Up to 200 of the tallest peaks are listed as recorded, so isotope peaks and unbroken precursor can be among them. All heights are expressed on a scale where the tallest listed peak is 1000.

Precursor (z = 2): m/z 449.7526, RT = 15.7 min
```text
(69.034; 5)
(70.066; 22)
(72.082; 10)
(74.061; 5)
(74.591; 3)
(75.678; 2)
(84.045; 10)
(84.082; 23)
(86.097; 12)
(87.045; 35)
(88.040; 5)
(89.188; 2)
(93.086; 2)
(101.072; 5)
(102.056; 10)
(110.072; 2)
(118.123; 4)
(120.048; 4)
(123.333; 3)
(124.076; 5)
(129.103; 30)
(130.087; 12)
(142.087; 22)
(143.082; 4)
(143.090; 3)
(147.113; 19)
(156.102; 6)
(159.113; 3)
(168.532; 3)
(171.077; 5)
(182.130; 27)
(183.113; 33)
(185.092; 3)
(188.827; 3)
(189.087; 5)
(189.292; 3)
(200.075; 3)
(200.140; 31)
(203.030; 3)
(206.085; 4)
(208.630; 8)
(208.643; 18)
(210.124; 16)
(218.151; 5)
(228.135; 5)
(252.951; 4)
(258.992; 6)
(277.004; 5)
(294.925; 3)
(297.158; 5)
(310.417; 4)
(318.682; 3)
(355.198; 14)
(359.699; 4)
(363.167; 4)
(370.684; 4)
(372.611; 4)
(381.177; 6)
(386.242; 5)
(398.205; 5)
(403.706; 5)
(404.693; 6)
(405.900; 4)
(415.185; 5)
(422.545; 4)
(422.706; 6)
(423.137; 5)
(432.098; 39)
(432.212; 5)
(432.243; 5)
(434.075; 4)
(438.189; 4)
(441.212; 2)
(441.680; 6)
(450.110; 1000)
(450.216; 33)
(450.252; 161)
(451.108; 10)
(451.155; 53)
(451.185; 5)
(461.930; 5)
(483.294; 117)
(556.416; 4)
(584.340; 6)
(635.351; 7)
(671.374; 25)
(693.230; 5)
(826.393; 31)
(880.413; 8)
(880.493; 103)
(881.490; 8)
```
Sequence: QVSTPPAAK
Est. probability: 0.99
Molecular formula: C39H67N11O13
Precursor mass error: -1.5 ppm
Matched intensity: 16%
Bond coverage: 6 of 8
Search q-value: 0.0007
Source protein: Bromodomain adjacent to zinc finger domain protein 1A (BAZ1A, Q9NRL2)
Taxon: Homo sapiens
Observed mass: 897.491 Da
Residues whose order the peaks leave open: Q1-V2, P6-A7
Fragment matches: 70.066 -> Imm-P, 72.082 -> Imm-V, 74.061 -> Imm-T, 84.045 -> Imm-Q-NH3, 84.082 -> Imm-K-NH3, 101.072 -> a1, 129.103 -> y1-H2O, 130.087 -> y1-NH3, 147.113 -> y1, 200.140 -> a2, 210.124 -> b2-H2O, 218.151 -> y2, 228.135 -> b2, 297.158 -> b3-H2O, 386.242 -> y4, 398.205 -> b4-H2O, 483.294 -> y5, 584.340 -> y6, 671.374 -> y7

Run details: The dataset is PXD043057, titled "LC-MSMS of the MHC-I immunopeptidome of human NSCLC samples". Organism of origin: Homo sapiens. Sample details: material: lung tumor tissue; clinical group: non-small cell lung carcinoma; extract: MHC class I immunoprecipitation (W6/32), eluted peptides. Protease treatment was omitted before the peptides were measured. These spectra were measured on orbitrap.